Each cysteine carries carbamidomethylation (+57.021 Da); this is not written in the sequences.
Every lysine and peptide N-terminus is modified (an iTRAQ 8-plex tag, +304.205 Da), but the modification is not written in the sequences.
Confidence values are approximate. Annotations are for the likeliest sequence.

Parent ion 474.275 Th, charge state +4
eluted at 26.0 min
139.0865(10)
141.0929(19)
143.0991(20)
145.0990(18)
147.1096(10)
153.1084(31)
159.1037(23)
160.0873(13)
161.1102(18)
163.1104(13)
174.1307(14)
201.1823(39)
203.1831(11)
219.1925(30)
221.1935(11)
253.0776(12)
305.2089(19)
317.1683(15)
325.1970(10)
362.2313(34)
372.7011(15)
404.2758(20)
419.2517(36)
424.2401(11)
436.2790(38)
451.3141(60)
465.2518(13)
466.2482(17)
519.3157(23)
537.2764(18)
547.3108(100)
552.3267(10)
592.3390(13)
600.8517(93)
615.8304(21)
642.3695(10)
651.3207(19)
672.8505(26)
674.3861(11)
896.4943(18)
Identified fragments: 451.3141 [y1]; 552.3267 [y7^2+]; 600.8517 [y8^2+]; 674.3861 [y9^2+]; 362.2313 [b1]; 419.2517 [b2]; 547.3108 [b3]; 615.8304 [b9^2+]; 672.8505 [b10^2+]; 592.3390 [y8-NH3^2+]; 519.3157 [a3]; 325.1970 [internal-PAR]; 537.2764 [internal-PARPD]; 651.3207 [internal-PARPDN]; 305.2089 [whole tag]
Likeliest peptide: GGQFPARPDNVK, 99%
Modified residues: only the fixed ones | Monoisotopic mass: 1893.0682 Da | Intensity explained: 52% | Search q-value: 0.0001 | Neutral mass: 1893.071 Da

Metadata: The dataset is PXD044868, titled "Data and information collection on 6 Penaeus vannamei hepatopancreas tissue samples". Sample: Penaeus vannamei. The protease used was trypsin. Instrument used: Q Exactive HF.